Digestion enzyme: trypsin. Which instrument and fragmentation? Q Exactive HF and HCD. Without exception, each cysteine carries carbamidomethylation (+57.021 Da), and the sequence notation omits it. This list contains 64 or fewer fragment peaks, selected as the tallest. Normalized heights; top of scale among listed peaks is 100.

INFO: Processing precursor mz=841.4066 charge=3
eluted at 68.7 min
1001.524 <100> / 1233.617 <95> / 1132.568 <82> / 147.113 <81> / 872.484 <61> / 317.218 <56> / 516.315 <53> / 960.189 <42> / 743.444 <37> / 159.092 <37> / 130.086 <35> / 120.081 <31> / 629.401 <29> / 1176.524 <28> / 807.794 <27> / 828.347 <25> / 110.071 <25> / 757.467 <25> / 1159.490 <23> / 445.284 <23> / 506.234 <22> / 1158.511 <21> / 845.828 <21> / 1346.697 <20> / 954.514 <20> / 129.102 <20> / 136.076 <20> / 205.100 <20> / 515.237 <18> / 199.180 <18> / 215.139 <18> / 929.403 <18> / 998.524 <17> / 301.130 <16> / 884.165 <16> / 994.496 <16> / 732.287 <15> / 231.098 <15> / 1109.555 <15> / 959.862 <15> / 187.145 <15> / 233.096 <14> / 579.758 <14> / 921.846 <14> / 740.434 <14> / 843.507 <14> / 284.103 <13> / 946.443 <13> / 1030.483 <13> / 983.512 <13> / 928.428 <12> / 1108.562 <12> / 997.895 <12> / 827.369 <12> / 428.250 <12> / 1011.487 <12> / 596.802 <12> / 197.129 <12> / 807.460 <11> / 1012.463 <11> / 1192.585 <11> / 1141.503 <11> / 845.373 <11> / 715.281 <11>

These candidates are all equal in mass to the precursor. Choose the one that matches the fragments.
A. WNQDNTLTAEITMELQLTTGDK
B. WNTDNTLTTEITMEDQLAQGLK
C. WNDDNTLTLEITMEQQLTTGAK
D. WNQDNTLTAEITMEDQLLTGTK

B: WNTDNTLTTEITMEDQLAQGLK.

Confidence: 0.99
Fragment ions:
y1: 147.113
y3: 317.218
y4: 445.284
y5: 516.315
y6: 629.401
y7: 757.467
y8: 872.484
y9: 1001.524
y10: 1132.568
y11: 1233.617
y12: 1346.697
b2: 301.130
b6: 732.287
b7: 845.373
b8: 946.443
b10: 1176.524
y1-H2O: 129.102
y1-NH3: 130.086
y4-NH3: 428.250
y7-NH3: 740.434
y9-H2O: 983.512
y18-H2O 2+: 994.496
b2-NH3: 284.103
b6-NH3: 715.281
b7-H2O: 827.369
b7-NH3: 828.347
b8-H2O: 928.428
b8-NH3: 929.403
b10-H2O: 1158.511
b10-NH3: 1159.490
internal TL-CO: 187.145
internal TL-H2O: 197.129
internal TM-CO: 205.100
internal TL: 215.139
internal TE: 231.098
internal TM: 233.096
imm. W: 159.092